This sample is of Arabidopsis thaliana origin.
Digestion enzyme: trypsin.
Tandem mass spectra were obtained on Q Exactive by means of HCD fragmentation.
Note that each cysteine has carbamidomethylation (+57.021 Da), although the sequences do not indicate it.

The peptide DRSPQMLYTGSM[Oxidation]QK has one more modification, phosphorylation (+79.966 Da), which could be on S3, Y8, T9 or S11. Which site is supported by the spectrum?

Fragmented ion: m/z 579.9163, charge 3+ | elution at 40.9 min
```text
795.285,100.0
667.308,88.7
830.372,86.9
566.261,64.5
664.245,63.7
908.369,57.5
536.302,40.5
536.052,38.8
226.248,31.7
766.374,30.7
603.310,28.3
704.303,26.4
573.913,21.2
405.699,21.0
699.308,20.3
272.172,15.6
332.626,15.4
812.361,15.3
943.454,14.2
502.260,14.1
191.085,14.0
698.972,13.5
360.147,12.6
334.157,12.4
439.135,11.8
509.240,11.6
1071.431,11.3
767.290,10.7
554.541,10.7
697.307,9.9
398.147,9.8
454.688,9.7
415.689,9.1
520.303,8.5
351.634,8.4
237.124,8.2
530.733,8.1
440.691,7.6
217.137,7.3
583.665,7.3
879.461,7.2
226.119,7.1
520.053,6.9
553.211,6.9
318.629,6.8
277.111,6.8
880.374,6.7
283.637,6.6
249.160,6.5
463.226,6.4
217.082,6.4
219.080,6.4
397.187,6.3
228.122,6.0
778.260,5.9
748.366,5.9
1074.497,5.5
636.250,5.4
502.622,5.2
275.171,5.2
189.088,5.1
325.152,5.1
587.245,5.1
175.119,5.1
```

Modification at S3 explains b(5) at 664.245, b(6) at 795.285 and y(7) at 830.372; modification at Y8 does not. Placement on S3 fits y(6) at 667.308, b(6) at 795.285 and y(7) at 830.372; placement on T9 does not. With the modification on S3 there is a fit to y(6) at 667.308, b(6) at 795.285 and y(7) at 830.372; with it on S11 there is not. So it is S3: DRS[Phospho]PQMLYTGSM[Oxidation]QK.

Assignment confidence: 0.99
Annotation: internal PQ 226.119 | y(2) 275.171 | y(5)^2 283.637 | y(6)-18^2 325.152 | b(5)^2 332.626 | y(6)^2 334.157 | b(6)^2 398.147 | b(7)-98^2 405.699 | y(7)^2 415.689 | b(3) 439.135 | b(7)^2 454.688 | y(8)-18^2 463.226 | y(5)-64 502.260 | y(4) 509.240 | y(5) 566.261 | precursor-18^3 573.913 | y(6)-64 603.310 | a(5) 636.250 | b(5) 664.245 | y(6) 667.308 | b(6)-98 697.307 | y(7)-64 766.374 | a(6) 767.290 | b(6)-17 778.260 | b(6) 795.285 | y(7)-18 812.361 | y(7) 830.372 | y(8)-64 879.461 | a(7) 880.374 | b(7) 908.369 | y(8) 943.454 | b(8) 1071.431 | y(9) 1074.497